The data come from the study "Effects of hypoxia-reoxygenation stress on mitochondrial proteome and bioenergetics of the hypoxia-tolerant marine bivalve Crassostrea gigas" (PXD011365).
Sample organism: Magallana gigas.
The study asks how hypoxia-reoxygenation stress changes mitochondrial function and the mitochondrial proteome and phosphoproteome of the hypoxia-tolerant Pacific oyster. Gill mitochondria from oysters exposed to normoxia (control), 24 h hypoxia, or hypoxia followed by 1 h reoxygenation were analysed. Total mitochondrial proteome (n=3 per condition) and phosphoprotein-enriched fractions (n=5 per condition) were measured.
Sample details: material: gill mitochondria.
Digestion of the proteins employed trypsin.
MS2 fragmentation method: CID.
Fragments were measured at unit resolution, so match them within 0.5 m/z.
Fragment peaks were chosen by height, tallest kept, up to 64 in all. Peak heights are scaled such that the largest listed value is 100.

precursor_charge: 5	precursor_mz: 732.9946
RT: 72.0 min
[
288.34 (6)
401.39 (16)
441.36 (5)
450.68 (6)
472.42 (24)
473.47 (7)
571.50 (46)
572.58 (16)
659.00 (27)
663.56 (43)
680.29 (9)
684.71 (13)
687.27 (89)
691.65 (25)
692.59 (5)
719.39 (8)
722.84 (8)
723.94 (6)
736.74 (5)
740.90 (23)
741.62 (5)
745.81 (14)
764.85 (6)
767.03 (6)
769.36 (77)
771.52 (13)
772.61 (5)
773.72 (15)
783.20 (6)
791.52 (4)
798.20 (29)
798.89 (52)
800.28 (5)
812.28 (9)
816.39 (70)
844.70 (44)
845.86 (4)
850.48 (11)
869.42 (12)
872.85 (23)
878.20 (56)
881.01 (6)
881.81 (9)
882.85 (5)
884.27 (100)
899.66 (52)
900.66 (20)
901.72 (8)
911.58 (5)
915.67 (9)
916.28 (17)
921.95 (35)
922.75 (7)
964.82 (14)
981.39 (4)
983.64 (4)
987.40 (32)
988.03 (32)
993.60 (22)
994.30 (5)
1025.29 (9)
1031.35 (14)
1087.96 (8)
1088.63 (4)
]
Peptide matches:
1. IIHEGGFTQEDNKQYKPVVYSNTIQSLVAIIR - firm, 99%
Chemical formula: C165H262N44O50
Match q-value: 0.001
Annotated peaks: 884.27 b23 3+ | 899.66 y8 | 571.50 y5 | 921.95 b24 3+ | 472.42 y4 | 993.60 b17 2+ or b26 3+ | 900.66 y8 M+1 | 401.39 y3 | 572.58 y5 M+1 | 684.71 y6 | 771.52 y7 | 850.48 b22 3+ or y22 3+ | 812.28 b21 3+ or y21 3+ | 473.47 y4 M+1 | 881.01 b15 2+ | 288.34 y2 | 772.61 y7 M+1 | 983.64 b9